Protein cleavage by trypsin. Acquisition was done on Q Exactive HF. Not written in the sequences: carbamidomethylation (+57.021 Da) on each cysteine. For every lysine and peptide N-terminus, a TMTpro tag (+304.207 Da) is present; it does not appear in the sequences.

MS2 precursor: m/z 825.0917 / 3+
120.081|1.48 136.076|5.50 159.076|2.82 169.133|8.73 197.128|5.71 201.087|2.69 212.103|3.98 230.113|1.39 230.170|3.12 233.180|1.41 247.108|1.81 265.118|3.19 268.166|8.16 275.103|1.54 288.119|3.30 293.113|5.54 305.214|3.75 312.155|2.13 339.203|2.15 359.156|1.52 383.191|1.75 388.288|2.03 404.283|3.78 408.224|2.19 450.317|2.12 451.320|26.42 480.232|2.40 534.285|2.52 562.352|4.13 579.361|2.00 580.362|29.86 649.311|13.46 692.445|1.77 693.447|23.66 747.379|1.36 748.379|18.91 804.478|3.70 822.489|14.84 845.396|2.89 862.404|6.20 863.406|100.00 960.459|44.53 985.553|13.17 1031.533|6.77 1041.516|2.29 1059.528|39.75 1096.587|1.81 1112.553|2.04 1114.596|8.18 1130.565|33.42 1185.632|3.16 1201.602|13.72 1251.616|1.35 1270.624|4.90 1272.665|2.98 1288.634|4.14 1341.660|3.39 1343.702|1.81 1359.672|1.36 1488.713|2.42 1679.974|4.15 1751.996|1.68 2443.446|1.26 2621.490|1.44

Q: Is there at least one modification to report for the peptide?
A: No reportable modification.

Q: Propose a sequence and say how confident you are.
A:
- NDDVDPVAASAEYELEK, confident

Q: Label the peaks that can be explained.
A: 451.320 is y1 | 580.362 is y2 | 693.447 is y3 | 822.489 is y4 | 985.553 is y5 | 1114.596 is y6 | 1185.632 is y7 | 1272.665 is y8 | 1343.702 is y9 | 534.285 is b2 | 649.311 is b3 | 748.379 is b4 | 863.406 is b5 | 960.459 is b6 | 1059.528 is b7 | 1130.565 is b8 | 1201.602 is b9 | 1288.634 is b10 | 1359.672 is b11 | 1488.713 is b12 | 562.352 is y2-18 | 804.478 is y4-18 | 1096.587 is y6-18 | 845.396 is b5-18 | 1041.516 is b7-18 | 1112.553 is b8-18 | 1270.624 is b10-18 | 1341.660 is b11-18 | 1031.533 is a7 | 159.076 is internal AS | 169.133 is internal PV-28 | 197.128 is internal PV | 201.087 is internal AE | 212.103 is internal AAS-18 | 230.113 is internal AAS | 265.118 is internal EY-28 | 268.166 is internal PVA | 275.103 is internal EY-18 | 288.119 is internal SAE | 293.113 is internal EY | 312.155 is internal VDP | 339.203 is internal PVAA | 359.156 is internal ASAE | 383.191 is internal DPVA | 136.076 is imm. Y | 305.214 is tag ion

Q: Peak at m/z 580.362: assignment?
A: The peak at m/z 580.362 is the ion y2, which here means the last 2 residues (EK), charge 1+.

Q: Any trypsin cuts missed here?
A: No missed cleavages.